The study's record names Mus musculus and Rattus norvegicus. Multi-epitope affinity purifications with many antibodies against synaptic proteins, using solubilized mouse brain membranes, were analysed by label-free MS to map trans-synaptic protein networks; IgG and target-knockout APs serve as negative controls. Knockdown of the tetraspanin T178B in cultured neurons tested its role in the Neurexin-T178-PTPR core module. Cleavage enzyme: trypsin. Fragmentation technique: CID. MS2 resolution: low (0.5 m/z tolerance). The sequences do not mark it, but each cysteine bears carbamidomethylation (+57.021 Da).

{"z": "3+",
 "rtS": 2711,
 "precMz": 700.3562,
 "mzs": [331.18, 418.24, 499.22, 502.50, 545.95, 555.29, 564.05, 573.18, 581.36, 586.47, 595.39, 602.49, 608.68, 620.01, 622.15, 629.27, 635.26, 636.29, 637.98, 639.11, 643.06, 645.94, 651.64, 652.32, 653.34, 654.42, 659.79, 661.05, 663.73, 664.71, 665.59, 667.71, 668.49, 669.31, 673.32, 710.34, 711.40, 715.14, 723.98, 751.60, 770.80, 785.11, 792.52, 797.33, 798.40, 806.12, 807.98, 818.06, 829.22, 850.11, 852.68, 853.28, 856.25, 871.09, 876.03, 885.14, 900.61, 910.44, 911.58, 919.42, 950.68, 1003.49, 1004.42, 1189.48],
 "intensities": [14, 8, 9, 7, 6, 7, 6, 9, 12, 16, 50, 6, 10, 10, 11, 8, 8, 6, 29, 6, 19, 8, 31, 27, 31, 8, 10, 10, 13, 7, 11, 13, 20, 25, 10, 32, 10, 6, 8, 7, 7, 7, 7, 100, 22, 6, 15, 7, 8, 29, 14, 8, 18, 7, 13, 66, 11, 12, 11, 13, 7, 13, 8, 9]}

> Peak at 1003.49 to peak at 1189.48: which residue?
They sit 185.99 apart, and that matches tryptophan (W) (residue mass 186.08).

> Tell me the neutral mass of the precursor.
Taking the proton mass 1.00728 off the m/z and then multiplying by 3 gives 2098.047 Da.

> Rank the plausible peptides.
VIRGEETAM(+15.99)WISGPGPAPSK
How sure: very high
Could also be: n/a

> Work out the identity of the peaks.
y3 331.18, y5 499.22, b5 555.29, b10-H2O^2 586.47, b10^2 595.39, y12^2 622.15, y7-H2O 635.26, b11^2 651.64, y7 653.34, y7 iso1 654.42, y8 710.34, y8 iso1 711.40, b13^2 723.98, y9 797.33, y9 iso1 798.40, b17-H2O^2 876.03, b17^2 885.14, y10 910.44, b9 1003.49, b9 iso1 1004.42, b10 1189.48